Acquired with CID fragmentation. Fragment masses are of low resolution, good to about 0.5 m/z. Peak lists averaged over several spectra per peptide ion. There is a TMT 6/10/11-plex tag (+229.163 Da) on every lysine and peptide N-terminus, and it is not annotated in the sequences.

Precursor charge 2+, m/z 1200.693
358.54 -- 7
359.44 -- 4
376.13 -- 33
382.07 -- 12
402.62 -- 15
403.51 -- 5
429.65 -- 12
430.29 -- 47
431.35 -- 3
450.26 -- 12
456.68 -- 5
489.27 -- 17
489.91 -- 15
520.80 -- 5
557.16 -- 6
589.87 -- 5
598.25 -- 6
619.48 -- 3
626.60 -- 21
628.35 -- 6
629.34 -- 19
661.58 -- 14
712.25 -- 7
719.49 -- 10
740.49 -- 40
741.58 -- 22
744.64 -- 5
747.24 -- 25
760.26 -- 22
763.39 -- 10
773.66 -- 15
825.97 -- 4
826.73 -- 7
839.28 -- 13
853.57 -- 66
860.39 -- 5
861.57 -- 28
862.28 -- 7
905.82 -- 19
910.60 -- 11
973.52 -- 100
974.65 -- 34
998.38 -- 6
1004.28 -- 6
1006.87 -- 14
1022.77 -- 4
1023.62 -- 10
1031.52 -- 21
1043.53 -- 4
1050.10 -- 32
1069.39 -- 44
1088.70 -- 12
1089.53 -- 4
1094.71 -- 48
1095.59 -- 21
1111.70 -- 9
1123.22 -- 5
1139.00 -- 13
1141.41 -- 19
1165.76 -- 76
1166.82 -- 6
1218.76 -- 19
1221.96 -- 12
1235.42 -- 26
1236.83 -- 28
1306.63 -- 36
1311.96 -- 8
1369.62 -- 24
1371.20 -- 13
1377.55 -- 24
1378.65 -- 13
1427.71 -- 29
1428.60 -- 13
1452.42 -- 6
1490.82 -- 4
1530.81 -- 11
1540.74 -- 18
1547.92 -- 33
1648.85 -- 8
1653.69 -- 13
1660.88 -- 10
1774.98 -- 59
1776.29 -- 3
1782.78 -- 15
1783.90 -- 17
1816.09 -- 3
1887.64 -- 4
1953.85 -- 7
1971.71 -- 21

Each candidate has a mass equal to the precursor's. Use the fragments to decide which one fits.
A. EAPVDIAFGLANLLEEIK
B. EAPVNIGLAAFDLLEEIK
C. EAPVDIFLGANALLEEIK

B: EAPVNIGLAAFDLLEEIK.

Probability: 99%
Marked peaks:
m/z 376.13: y1
m/z 430.29: b2
m/z 431.35: b2 isotope
m/z 489.27: y2
m/z 598.25: a4
m/z 712.25: a5
m/z 740.49: b5
m/z 741.58: b5 isotope
m/z 747.24: y4
m/z 853.57: b6
m/z 860.39: y5
m/z 910.60: b7
m/z 973.52: y6
m/z 974.65: y6 isotope
m/z 1023.62: b8
m/z 1088.70: y7
m/z 1089.53: y7 isotope
m/z 1094.71: b9
m/z 1095.59: b9 isotope
m/z 1165.76: b10
m/z 1166.82: b10 isotope
m/z 1218.76: y8-NH3
m/z 1235.42: y8
m/z 1306.63: y9
m/z 1377.55: y10
m/z 1378.65: y10 isotope
m/z 1427.71: b12
m/z 1428.60: b12 isotope
m/z 1490.82: y11
m/z 1530.81: y12-NH3
m/z 1540.74: b13
m/z 1547.92: y12
m/z 1653.69: b14
m/z 1660.88: y13
m/z 1774.98: y14
m/z 1782.78: b15
m/z 1783.90: b15 isotope